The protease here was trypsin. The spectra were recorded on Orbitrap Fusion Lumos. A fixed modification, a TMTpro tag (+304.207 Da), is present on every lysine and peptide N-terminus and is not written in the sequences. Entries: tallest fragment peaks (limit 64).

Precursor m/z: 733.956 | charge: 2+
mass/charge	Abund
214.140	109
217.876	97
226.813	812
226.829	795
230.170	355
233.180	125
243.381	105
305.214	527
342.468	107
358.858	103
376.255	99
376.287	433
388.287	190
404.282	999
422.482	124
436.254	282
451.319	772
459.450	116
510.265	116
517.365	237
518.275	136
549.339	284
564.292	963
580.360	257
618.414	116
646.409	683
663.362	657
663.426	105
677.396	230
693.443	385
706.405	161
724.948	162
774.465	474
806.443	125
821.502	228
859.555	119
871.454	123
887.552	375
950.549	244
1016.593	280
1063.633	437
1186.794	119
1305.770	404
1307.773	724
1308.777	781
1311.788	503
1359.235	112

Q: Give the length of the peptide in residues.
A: A total of 7 residues.

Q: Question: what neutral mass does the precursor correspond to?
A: 1465.897 Da = 2 × (m/z − 1.00728).

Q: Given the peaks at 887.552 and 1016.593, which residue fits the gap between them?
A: Observed 129.041, residue mass 129.043, matched to glutamate (E).

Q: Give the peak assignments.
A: 451.319 (y1) | 580.360 (y2) | 693.443 (y3) | 821.502 (y4) | 950.549 (y5) | 1063.633 (y6) | 404.282 (b1) | 517.365 (b2) | 646.409 (b3) | 774.465 (b4) | 887.552 (b5) | 1016.593 (b6) | 376.287 (a1) | 618.414 (a3) | 859.555 (a5) | 724.948 (precursor-H2O^2) | 305.214 (intact tag)

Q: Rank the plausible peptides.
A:
#1 VLEQIEK | 99%

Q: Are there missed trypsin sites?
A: None present.